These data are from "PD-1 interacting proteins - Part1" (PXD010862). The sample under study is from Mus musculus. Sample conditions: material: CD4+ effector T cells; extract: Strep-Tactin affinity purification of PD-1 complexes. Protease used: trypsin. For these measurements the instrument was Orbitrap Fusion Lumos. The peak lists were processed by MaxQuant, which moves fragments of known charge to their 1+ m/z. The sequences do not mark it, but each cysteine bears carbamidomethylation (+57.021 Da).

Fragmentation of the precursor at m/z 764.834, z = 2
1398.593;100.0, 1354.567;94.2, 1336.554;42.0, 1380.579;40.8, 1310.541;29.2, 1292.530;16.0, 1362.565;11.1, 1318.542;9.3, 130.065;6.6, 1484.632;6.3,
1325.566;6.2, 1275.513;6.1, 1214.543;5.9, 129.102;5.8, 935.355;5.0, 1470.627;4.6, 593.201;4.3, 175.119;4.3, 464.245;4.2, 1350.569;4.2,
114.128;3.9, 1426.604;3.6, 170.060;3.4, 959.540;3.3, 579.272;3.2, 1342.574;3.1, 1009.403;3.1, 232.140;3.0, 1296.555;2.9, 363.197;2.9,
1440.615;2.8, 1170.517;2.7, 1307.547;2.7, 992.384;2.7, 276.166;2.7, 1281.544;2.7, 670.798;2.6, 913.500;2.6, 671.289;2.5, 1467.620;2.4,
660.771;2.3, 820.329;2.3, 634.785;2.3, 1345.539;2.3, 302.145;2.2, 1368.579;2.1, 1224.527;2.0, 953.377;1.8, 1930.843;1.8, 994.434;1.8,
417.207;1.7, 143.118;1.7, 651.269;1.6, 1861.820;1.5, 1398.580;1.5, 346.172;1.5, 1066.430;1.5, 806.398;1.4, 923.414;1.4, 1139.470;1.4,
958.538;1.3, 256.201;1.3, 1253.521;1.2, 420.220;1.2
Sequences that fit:
  WELLQQVDTSTR plus an iron(III) ion in place of three protons (+52.911 Da), site not determined [more likely than not]
Peak labels: 175.119 (y1), 276.166 (y2), 346.172 (y3-NH3), 363.197 (y3), 464.245 (y4), 579.272 (y5), 806.398 (y7), 1342.574 (y11)